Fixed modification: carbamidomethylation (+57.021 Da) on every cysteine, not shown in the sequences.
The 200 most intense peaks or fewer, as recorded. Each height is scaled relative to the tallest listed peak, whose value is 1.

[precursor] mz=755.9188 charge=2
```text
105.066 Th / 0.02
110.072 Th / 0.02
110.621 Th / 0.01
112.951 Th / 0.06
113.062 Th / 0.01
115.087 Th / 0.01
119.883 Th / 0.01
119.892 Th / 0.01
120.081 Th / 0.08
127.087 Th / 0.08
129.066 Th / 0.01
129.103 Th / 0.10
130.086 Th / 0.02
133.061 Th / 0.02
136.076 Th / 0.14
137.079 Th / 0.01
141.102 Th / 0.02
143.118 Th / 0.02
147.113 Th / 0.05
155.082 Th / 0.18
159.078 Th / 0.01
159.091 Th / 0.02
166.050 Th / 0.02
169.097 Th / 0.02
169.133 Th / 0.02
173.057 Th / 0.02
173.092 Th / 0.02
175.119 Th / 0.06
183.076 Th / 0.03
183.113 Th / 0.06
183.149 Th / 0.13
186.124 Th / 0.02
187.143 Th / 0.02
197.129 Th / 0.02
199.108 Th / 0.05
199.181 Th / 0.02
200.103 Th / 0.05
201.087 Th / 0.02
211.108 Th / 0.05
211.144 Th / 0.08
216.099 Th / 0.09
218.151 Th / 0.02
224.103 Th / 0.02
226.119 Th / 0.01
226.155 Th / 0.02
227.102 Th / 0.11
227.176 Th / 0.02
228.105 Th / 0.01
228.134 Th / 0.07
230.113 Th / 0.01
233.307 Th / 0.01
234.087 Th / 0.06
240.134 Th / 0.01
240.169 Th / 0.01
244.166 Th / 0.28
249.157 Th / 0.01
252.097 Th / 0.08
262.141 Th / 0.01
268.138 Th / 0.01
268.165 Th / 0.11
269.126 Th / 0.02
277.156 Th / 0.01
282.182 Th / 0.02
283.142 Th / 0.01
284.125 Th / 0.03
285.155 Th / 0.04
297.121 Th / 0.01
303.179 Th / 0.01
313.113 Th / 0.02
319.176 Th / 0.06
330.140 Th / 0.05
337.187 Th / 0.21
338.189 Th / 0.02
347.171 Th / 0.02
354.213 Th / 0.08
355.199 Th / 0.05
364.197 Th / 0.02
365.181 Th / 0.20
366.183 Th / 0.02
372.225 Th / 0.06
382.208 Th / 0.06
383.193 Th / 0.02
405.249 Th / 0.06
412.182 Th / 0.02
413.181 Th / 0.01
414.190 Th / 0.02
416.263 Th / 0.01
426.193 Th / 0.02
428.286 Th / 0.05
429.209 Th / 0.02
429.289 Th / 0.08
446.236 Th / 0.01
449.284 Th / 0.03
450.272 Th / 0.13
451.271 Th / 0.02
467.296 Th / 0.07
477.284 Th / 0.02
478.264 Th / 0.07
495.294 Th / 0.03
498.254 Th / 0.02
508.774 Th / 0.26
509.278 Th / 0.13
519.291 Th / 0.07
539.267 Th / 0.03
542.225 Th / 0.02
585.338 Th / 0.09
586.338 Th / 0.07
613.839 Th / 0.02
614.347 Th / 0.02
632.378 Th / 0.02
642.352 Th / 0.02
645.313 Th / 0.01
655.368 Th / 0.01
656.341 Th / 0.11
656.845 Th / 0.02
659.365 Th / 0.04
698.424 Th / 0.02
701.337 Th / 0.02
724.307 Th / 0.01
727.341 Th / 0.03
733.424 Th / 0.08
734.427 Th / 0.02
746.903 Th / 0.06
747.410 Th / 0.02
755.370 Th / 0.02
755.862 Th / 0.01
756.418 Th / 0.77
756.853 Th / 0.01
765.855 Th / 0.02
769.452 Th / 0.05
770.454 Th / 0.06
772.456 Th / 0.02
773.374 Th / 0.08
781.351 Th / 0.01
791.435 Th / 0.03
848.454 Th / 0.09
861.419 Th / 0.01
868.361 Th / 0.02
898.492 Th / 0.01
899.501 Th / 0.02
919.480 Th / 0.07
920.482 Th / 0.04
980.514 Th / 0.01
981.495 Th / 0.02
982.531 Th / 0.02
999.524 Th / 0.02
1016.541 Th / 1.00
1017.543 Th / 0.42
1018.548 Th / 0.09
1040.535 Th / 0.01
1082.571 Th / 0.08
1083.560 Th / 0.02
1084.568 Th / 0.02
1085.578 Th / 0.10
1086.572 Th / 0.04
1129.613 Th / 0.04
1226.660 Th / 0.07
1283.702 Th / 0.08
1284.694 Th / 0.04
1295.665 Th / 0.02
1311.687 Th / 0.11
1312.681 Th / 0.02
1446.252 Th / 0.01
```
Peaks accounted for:
m/z 120.081: imm. F
m/z 127.087: int. GP-CO
m/z 129.103: y1-H2O
m/z 130.086: y1-NH3
m/z 141.102: int. PA-CO
m/z 147.113: y1
m/z 155.082: int. GP
m/z 169.097: int. PA
m/z 183.149: int. PL-CO
m/z 211.108: b2-NH3
m/z 211.144: int. PL
m/z 226.119: int. QP
m/z 226.155: y2-H2O
m/z 228.134: b2
m/z 244.166: y2
m/z 268.165: int. GPL
m/z 269.126: int. NGP
m/z 282.182: int. LPA
m/z 284.125: int. PAD
m/z 285.155: b3
m/z 354.213: y3-H2O
m/z 355.199: y3-NH3
m/z 364.197: b4-H2O
m/z 365.181: b4-NH3
m/z 366.183: b4-NH3 isotope
m/z 372.225: y3
m/z 382.208: b4
m/z 467.296: a5
m/z 477.284: b5-H2O
m/z 478.264: b5-NH3
m/z 495.294: b5
m/z 498.254: int. PADTL
m/z 508.774: y9^2
m/z 509.278: y9^2 isotope
m/z 519.291: y4
m/z 613.839: y11^2
m/z 632.378: y5
m/z 642.352: y12^2
m/z 733.424: y6
m/z 734.427: y6 isotope
m/z 746.903: parent-H2O^2
m/z 747.410: parent-H2O^2 isotope
m/z 848.454: y7
m/z 919.480: y8
m/z 920.482: y8 isotope
m/z 999.524: y9-NH3
m/z 1016.541: y9
m/z 1017.543: y9 isotope
m/z 1018.548: y9 2nd isotope
m/z 1129.613: y10
m/z 1283.702: y12
m/z 1284.694: y12 isotope
Call: LNGPLPADTLFQPK (confident)
Modifications: none | Formula: C70H111N17O20 | Precursor error: +2.6 ppm | Bond coverage: 12 of 13 | Measured neutral mass: 1509.823 Da

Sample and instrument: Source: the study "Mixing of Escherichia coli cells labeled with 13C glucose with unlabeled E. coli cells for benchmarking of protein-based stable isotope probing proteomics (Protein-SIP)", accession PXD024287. This sample is of Escherichia coli origin. Conditions of this sample: strain: K-12; material: cell pellet; medium: M9 minimal medium with glucose. Digestion was done with trypsin. Acquired on Q Exactive Plus with HCD.